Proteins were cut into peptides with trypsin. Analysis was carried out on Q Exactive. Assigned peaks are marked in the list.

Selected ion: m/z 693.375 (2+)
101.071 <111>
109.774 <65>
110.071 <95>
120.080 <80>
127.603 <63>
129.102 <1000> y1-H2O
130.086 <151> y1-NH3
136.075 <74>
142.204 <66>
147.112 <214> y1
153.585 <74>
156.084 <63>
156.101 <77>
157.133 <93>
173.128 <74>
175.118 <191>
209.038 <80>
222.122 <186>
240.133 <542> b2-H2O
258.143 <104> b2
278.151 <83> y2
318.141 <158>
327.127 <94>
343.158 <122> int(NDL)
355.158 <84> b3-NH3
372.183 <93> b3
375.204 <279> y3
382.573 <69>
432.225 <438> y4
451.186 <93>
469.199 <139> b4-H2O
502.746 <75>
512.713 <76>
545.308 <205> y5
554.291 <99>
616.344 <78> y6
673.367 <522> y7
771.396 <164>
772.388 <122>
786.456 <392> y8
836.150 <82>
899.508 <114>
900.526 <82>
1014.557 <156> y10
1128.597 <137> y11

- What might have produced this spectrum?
    EKNDLLGALGPMK: secure